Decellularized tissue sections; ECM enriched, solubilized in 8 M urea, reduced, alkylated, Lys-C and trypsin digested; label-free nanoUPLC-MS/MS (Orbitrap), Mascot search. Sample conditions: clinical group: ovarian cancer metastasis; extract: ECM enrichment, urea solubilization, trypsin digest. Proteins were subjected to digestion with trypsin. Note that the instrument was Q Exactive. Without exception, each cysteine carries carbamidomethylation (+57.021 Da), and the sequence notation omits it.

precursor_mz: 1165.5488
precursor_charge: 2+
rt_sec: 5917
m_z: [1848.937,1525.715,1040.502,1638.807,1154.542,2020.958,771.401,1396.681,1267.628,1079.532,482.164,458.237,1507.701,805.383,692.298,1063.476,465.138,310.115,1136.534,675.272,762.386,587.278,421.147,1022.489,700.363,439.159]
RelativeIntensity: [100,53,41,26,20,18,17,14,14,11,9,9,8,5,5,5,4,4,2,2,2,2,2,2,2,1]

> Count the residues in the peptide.
21 residues in total.

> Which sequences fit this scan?
(+43.01)-EHGDPLIEELNPGDALEPEGR
Confidence in the match: 0.90
Competing matches: none found

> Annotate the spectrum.
310.115 [b_2], 458.237 [y_4], 482.164 [b_4], 587.278 [y_5], 692.298 [b_6], 700.363 [y_6], 771.401 [y_7], 805.383 [b_7], 1022.489 [y_10-H2O], 1040.502 [y_10], 1063.476 [b_9], 1079.532 [y_20++], 1136.534 [y_11-H2O], 1154.542 [y_11], 1267.628 [y_12], 1396.681 [y_13], 1507.701 [y_14-H2O], 1525.715 [y_14], 1638.807 [y_15], 1848.937 [y_17]